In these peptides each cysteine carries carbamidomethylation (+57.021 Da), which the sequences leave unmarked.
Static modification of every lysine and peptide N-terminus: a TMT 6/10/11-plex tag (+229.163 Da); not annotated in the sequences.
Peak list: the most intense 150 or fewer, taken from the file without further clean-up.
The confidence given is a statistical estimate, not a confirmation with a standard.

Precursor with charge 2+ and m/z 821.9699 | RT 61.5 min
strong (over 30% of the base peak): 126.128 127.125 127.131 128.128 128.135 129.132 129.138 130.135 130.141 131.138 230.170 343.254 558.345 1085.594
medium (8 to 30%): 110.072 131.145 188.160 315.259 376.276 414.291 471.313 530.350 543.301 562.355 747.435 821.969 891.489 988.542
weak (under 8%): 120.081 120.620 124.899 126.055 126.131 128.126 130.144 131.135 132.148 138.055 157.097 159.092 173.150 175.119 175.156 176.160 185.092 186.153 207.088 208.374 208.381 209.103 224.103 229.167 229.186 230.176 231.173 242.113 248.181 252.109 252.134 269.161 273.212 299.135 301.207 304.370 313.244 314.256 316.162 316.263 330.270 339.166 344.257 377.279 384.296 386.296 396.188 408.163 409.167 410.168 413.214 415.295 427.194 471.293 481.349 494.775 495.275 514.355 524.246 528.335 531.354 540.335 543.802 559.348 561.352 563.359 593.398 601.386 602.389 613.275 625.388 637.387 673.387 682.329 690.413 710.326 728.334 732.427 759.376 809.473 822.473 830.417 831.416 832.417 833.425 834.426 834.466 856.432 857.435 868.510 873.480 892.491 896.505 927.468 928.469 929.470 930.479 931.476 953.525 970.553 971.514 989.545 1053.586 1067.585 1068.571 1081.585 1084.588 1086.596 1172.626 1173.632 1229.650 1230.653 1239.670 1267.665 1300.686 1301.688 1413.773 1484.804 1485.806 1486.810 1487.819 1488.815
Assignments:
376.276,y1 +K
562.355,y2 +W
690.413,y3 +Q
747.435,y4 +G
834.466,y5 +S
891.489,y6 +G
988.542,y7 +P
494.775,y7 2+
1085.594,y8 +P
543.301,y8 2+
1172.626,y9 +S
1229.650,y10 +G
1300.686,y11 +A
343.254,b1 +L
414.291,b2 +A
471.313,b3 +G
558.345,b4 +S
809.473,b7 +PPG
896.505,b8 +S
953.525,b9 +G
1081.585,b10 +Q
1267.665,b11 +W
673.387,y3-NH3
873.480,y6-H2O
971.514,y7-NH3
1067.585,y8-H2O
1068.571,y8-NH3
540.335,b4-H2O
637.387,b5-H2O
315.259,a1
386.296,a2
530.350,a4
868.510,a8
1053.586,a10
1239.670,a11
821.969,prec 2+
157.097,internal-SP-CO
185.092,internal-SP
224.103,internal-GSP-H2O
242.113,internal-GSP
252.134,internal-PPG
299.135,internal-PGSG
339.166,internal-GSPP
396.188,internal-PPGSG
427.194,internal-PGSGQ
524.246,internal-PPGSGQ
613.275,internal-PGSGQW
159.092,Imm-W
230.170,intact tag
126.128,reporter
126.131,reporter
127.125,reporter
127.131,reporter
128.126,reporter
128.128,reporter
128.135,reporter
129.132,reporter
129.138,reporter
130.135,reporter
130.141,reporter
130.144,reporter
131.135,reporter
131.138,reporter
131.145,reporter
132.148,reporter isotope
231.173,intact tag isotope
316.263,a1 isotope
344.257,b1 isotope
377.279,y1 isotope
415.295,b2 isotope
495.275,y7 2+ isotope
531.354,a4 isotope
543.802,y8 2+ isotope
559.348,b4 isotope
563.359,y2 isotope
822.473,prec 2+ isotope
892.491,y6 isotope
989.545,y7 isotope
1086.596,y8 isotope
1173.632,y9 isotope
1230.653,y10 isotope
1301.688,y11 isotope
Proposed sequence: LAGSPPGSGQWK [0.99]
Monoisotopic mass: 1641.9244 Da | Cleavages seen: 11 of 11 | Source protein: Taperin (TPRN, Q4KMQ1) | Protein positions: 238-249 | Taxon: Homo sapiens | Observed mass: 1641.925 Da | Stretches of unproven order: none

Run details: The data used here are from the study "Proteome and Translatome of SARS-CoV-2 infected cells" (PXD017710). The sample originates from Homo sapiens. Conditions of this sample: run type: fraction series; material: cells; fraction: 7. Enzyme used for proteolysis: trypsin. Mass spectrometer Q Exactive HF, fragmentation HCD.